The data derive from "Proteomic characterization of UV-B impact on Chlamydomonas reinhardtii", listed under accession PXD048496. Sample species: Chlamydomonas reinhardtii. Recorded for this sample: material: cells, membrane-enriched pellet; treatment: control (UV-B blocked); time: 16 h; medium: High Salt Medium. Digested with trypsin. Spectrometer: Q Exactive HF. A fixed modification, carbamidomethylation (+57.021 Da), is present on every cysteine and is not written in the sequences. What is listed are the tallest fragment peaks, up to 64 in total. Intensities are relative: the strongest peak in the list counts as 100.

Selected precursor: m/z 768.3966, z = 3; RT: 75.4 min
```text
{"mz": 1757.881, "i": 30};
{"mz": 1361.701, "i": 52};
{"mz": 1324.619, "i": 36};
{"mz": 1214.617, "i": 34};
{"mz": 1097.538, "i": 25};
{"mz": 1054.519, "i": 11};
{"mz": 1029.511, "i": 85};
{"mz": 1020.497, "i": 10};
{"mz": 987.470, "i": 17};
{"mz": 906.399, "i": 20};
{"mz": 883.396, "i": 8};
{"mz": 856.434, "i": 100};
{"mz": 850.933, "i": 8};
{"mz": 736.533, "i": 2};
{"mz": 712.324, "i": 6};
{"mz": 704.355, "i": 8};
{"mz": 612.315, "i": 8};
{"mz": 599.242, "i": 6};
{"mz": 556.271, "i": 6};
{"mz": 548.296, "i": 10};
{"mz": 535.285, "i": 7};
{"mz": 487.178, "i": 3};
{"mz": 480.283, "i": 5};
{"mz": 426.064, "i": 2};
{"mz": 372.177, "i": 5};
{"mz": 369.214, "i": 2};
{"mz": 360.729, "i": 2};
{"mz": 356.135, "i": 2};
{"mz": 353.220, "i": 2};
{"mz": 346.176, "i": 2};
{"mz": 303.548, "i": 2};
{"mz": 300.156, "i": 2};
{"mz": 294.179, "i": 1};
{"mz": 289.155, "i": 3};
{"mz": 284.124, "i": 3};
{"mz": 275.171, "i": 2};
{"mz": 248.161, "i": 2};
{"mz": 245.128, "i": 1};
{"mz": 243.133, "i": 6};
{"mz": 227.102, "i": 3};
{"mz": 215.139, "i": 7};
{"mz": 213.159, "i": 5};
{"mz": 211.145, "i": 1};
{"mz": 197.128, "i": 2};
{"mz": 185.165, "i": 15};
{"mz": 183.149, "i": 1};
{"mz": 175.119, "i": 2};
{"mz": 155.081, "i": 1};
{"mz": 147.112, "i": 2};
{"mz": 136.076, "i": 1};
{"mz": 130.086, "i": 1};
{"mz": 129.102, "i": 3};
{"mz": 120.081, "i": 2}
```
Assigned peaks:
ion	m/z
y1	147.112
y6	704.355
y9	1029.511
y11	1214.617
y12	1361.701
y15^2	850.933
y16	1757.881
b2	213.159
y1-H2O	129.102
y1-NH3	130.086
b16-NH3^2	856.434
b19-H2O^2	1020.497
a2	185.165
GP internal	155.081
PL-CO internal	183.149
PL internal	211.145
IE-CO internal	215.139
PE internal	227.102
IE internal	243.133
GPE internal	284.124
IEG internal	300.156
F immonium	120.081
Top hit: VIEGFGPELFGKPLDEDDVVK (strong, 90%)
Mods: none
Chemical formula: C106H163N23O34
Calculated monoisotopic mass: 2302.1733 Da
Precursor error: -2.3 ppm
Share of listed intensity explained: 65%
Bonds covered: 8 of 20
Protein: PsbP C-terminal domain-containing protein (CHLRE_03g198950v5, A8IXU9)
Position in protein: 179-199
Precursor neutral mass: 2302.168 Da
Residues whose order the peaks leave open: V1-I2, E3-F5, P7-L9, G11-K12, P13-D15, E16-V20